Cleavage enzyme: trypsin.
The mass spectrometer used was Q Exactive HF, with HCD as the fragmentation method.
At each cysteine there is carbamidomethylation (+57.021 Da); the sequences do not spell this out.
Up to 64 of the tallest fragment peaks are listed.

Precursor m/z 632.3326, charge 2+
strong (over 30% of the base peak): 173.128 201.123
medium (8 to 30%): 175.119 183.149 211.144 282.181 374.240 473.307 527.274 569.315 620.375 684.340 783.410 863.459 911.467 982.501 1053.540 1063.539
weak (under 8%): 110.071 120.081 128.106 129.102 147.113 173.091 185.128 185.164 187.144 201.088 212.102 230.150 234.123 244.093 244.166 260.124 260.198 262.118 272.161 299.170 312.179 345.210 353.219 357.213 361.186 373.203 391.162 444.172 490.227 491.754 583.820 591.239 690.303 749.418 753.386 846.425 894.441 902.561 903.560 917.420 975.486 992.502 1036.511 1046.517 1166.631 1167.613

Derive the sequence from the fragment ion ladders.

Precursor (2+) at m/z 632.3326: neutral mass 1262.651 Da.

y ladder (C-terminus first), start = water + proton (19.018):
y1 147.113: +128.095 = K
y2 260.198: +113.085 = L/I
y3 374.240: +114.042 = N
y4 473.307: +99.067 = V
y5 620.375: +147.068 = F
y6 749.418: +129.043 = E
y7 863.459: +114.041 = N
y8 992.502: +129.043 = E
y9 1063.539: +71.037 = A
Mass difference, last y ion to MH+: 200.12 = a gap, perhaps L/I + S, or T + V

Start at 1.007 (a proton) and follow the b series from the N-terminus:
b2 201.123: +200.116 = a gap, perhaps L/I + S, or T + V
b3 272.161: +71.038 = A

These steps get as far as [gap 200.116]AENEFVNLK, leaving the gaps open. Read L as L or I.

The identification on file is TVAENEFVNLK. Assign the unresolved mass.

- TV: calculated 200.116, observed 200.116
The whole peptide comes to 1262.651 Da, against 1262.651 measured.

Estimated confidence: 99%
Interpreted peaks: [(147.113, "y(1)"), (260.198, "y(2)"), (374.240, "y(3)"), (473.307, "y(4)"), (620.375, "y(5)"), (749.418, "y(6)"), (863.459, "y(7)"), (992.502, "y(8)"), (1063.539, "y(9)"), (201.123, "b(2)"), (272.161, "b(3)"), (129.102, "y(1)-H2O"), (357.213, "y(3)-NH3"), (846.425, "y(7)-NH3"), (1046.517, "y(9)-NH3"), (173.128, "a(2)"), (244.166, "a(3)"), (173.091, "int AE-CO"), (201.088, "int AE"), (244.093, "int EN"), (361.186, "int FVN"), (391.162, "int NEF"), (444.172, "int AENE"), (490.227, "int NEFV"), (120.081, "imm F")]